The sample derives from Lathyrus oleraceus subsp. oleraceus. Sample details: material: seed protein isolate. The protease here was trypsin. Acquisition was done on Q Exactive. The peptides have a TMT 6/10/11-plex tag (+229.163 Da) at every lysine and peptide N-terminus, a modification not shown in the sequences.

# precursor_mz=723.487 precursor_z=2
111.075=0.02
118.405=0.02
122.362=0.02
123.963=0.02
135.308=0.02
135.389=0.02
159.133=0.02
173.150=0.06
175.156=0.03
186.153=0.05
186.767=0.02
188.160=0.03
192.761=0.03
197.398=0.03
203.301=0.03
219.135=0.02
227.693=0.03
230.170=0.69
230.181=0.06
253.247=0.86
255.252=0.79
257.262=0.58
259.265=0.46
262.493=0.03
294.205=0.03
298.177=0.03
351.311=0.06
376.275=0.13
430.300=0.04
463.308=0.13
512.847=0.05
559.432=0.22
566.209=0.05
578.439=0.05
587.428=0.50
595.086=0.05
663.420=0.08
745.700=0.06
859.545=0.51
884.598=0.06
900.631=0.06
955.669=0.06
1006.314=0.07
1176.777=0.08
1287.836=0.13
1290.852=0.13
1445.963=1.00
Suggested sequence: KPVTVSK
How sure: 0.95
Mods: only the fixed ones; Elemental formula: C58[13C]12H123N12[15N]3O16; Intensity explained: 45%; Order taken from the database: P2-V3
Peaks accounted for: 230.170 intact tag; 298.177 internal-PVT; 376.275 y1; 463.308 y2; 559.432 a1; 587.428 b1; 663.420 y4; 859.545 y6; 884.598 b4; 1445.963 p